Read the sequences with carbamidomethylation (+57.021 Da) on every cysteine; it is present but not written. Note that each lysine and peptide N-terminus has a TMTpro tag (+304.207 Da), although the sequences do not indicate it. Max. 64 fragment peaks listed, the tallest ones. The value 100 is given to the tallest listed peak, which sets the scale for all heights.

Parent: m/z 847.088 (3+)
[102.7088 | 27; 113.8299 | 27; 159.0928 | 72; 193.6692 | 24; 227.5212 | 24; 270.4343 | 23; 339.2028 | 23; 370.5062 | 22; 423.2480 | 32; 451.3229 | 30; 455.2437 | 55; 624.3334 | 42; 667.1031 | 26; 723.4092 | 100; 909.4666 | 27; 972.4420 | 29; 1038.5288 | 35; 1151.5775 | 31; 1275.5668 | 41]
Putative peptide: AM[+15.9949]TVWELISSEYFTEEQR
Estimated confidence: 90%
Close rivals: none
Elemental formula: C107[13C]7H172N24[15N]2O37S
Calculated mass: 2538.2273 Da
From protein: Plectin (Plec, Q9QXS1)
Order not fixed by the main ion series: A1-T3, S9-E11, Y12-R18
Explained peaks: 159.0928 [immonium W], 624.3334 [b3+], 723.4092 [b4+], 909.4666 [b5+], 972.4420 [y7+], 1038.5288 [b6+], 1275.5668 [y10+]

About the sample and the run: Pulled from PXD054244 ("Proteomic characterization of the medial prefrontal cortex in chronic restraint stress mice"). The biological source of the sample is Mus musculus. Recorded for this sample: material: medial prefrontal cortex. Proteolysis: trypsin. Instrument | Orbitrap Fusion Lumos.